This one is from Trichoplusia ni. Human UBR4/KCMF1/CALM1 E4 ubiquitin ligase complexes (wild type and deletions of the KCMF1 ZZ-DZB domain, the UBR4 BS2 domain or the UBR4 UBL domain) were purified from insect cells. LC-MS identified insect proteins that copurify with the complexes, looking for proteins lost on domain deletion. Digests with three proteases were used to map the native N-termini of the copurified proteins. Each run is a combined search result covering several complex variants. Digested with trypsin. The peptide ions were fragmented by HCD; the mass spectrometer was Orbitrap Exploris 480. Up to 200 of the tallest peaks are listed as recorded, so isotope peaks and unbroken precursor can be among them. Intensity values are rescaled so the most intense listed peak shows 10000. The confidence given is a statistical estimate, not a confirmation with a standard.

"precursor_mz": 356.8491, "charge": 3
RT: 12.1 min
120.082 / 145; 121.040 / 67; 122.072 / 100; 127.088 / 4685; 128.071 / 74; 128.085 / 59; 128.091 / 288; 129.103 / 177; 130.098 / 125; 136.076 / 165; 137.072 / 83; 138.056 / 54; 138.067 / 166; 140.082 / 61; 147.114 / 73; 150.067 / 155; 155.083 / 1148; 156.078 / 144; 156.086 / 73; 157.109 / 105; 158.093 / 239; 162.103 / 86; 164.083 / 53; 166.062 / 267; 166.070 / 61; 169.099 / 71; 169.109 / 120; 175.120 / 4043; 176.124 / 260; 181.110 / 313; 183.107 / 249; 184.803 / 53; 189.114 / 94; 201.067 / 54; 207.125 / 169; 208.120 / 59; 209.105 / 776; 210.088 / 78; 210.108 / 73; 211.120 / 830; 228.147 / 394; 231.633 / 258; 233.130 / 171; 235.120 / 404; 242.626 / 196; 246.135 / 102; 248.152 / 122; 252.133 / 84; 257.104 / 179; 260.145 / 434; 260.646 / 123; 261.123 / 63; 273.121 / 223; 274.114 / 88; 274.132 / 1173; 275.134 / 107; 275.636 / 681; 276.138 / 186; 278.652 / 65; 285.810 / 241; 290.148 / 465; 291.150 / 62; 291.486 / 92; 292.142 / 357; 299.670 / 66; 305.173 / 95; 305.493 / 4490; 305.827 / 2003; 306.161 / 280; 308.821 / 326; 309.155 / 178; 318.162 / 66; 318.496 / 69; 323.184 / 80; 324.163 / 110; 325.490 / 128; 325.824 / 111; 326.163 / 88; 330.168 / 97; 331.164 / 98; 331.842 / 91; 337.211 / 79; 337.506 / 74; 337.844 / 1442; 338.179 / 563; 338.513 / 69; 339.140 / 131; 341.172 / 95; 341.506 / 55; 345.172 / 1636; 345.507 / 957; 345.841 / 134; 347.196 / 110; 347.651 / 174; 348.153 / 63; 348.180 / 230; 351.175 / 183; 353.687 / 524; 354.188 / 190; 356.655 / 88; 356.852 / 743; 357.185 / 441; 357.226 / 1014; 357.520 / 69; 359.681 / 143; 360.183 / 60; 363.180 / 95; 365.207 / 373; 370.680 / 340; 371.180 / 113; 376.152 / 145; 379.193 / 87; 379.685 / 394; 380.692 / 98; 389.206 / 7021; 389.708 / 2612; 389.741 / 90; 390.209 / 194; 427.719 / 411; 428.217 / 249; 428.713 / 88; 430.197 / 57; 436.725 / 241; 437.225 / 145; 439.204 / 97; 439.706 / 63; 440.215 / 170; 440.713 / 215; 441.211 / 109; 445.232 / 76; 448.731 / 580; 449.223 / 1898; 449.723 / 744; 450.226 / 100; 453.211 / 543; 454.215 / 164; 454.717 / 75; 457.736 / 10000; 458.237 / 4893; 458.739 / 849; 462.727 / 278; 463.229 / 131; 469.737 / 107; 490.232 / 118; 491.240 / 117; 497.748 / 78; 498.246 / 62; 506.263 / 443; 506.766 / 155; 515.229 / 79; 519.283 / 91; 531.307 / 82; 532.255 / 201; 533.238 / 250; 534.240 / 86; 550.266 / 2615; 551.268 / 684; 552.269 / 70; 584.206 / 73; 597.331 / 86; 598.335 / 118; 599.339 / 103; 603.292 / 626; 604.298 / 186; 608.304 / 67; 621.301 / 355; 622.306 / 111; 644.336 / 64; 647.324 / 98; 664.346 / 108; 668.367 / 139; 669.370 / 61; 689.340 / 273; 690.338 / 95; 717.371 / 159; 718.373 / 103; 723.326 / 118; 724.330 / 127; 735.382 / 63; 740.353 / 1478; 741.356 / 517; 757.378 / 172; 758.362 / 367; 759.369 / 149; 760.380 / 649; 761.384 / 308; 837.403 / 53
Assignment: GPHARPYDR
Confidence: almost certain, 99%
Formula: C46H69N17O13 | Calculated monoisotopic mass: 1067.5261 Da | Matched intensity: 77% | Protein match: La-related protein 1-like (LOC113508673, A0A7E5X2W4) | Taxon: Trichoplusia ni | Neutral mass: 1067.525 Da
Matched peaks: a(2) = 127.09 | a(2) M+1 = 128.09 | imm(Y) = 136.08 | b(2)-H2O = 137.07 | b(2) = 155.08 | b(2) M+1 = 156.09 | y(1)-H2O = 157.11 | y(1)-NH3 = 158.09 | y(1) = 175.12 | y(1) M+1 = 176.12 | internal HA-CO = 181.11 | internal PH-CO = 207.13 | internal HA = 209.11 | internal HA M+1 = 210.11 | internal AR = 228.15 | internal PY-CO = 233.13 | internal PH = 235.12 | b(5)^2 = 260.15 | b(5)^2 M+1 = 260.65 | internal PY = 261.12 | y(2)-NH3 = 273.12 | b(3)-H2O = 274.13 | b(3)-H2O M+1 = 275.13 | y(4)^2 = 275.64 | y(4)^2 M+1 = 276.14 | y(2) = 290.15 | y(2) M+1 = 291.15 | b(3) = 292.14 | y(7)^3 = 305.49 | y(7)^3 M+1 = 305.83 | internal PHA = 306.16 | y(8)^3 = 337.84 | y(8)^3 M+1 = 338.18 | y(8)^3 M+2 = 338.51 | b(4)-H2O = 345.17 | p-NH3^3 = 351.18 | y(5)^2 = 353.69 | y(5)^2 M+1 = 354.19 | p^3 = 356.85 | p^3 M+1 = 357.19 | p^3 M+2 = 357.52 | b(4) = 363.18 | internal HAR = 365.21 | internal PYD = 376.15 | y(6)^2 = 389.21 | y(6)^2 M+1 = 389.71 | y(6)^2 M+2 = 390.21 | b(8)-NH3^2 = 439.20 | b(8)-NH3^2 M+1 = 439.71 | y(7)-H2O^2 = 448.73 | y(7)-NH3^2 = 449.22 | y(7)-NH3^2 M+1 = 449.72 | y(7)-NH3^2 M+2 = 450.23 | y(3) = 453.21 | y(3) M+1 = 454.22 | y(7)^2 = 457.74 | y(7)^2 M+1 = 458.24 | y(7)^2 M+2 = 458.74 | y(8)-NH3^2 = 497.75 | y(8)-NH3^2 M+1 = 498.25 | y(8)^2 = 506.26 | y(8)^2 M+1 = 506.77 | b(5) = 519.28 | y(4)-H2O = 532.26 | y(4)-NH3 = 533.24 | y(4)-NH3 M+1 = 534.24 | y(4) = 550.27 | y(4) M+1 = 551.27 | y(4) M+2 = 552.27 | y(5)-NH3 = 689.34 | y(5)-NH3 M+1 = 690.34 | y(6)-NH3 = 760.38 | y(6)-NH3 M+1 = 761.38